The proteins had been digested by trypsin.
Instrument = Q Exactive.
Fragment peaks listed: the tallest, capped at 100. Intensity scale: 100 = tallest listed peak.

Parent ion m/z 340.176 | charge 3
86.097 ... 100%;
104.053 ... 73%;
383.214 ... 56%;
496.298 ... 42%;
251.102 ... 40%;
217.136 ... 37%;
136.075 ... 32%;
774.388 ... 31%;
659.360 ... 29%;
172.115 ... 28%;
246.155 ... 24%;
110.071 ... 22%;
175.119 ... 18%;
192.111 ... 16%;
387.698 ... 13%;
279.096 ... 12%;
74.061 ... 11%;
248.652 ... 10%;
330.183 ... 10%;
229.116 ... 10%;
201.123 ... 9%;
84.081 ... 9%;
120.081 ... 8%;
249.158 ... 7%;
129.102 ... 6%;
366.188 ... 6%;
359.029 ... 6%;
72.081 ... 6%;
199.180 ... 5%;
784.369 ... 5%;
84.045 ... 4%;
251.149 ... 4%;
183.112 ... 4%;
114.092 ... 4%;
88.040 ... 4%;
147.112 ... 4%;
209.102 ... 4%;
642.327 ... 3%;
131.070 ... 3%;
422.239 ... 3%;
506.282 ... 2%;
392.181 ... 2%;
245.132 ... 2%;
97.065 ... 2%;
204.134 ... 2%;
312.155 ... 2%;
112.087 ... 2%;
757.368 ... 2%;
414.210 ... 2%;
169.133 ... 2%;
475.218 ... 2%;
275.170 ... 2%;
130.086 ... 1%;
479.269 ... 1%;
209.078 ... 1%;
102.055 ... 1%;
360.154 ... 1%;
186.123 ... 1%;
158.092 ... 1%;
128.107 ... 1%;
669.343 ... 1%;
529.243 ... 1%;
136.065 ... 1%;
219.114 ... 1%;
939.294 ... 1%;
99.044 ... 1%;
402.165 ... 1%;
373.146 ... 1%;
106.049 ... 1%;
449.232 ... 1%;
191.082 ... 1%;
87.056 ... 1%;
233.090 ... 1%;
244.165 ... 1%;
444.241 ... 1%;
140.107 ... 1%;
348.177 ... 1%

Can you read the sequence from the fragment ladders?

With a charge of 3+, the precursor at m/z 340.176 amounts to 1017.506 Da as a neutral molecule.

We read the y series from the C-terminus, starting from water plus a proton (19.018):
y1 175.119: +156.101 = R
y2 246.155: +71.036 = A
y3 383.214: +137.059 = H
y4 496.298: +113.084 = L/I
y5 659.360: +163.062 = Y
y6 774.388: +115.028 = D
Remaining mass between the last y ion and MH+: 244.13 = a gap that may be F + P, or L/I + M (this step gives no order)

b ladder from the N-terminus, baseline proton = 1.007:
b2 245.132: +244.125 = a gap that may be F + P, or L/I + M (this step gives no order)
b3 360.154: +115.022 = D

The steps fix (244.125 Da)DYLHAR, where a mass stands for residues that they leave open. L = Leu or Ile.

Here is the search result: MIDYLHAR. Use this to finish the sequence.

- MI: calculated 244.125, observed 244.125
Whole peptide: calculated 1017.507 Da, measured 1017.506.

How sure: confident
What each peak is: Imm-L/I 86.097 | Imm-D 88.040 | Imm-M 104.053 | Imm-H 110.071 | Imm-R-NH3 112.087 | Imm-Y 136.075 | y1-NH3 158.092 | y1 175.119 | y3^2 192.111 | internal ID-CO 201.123 | internal HA 209.102 | a2 217.136 | internal ID 229.116 | b2 245.132 | y2 246.155 | y4^2 248.652 | internal DY-CO 251.102 | internal LH 251.149 | internal DY 279.096 | y5^2 330.183 | b3 360.154 | y3-NH3 366.188 | y3 383.214 | y6^2 387.698 | internal IDY 392.181 | internal YLH 414.210 | y7^2 444.241 | y4-NH3 479.269 | y4 496.298 | y5 659.360 | y6-NH3 757.368 | y6 774.388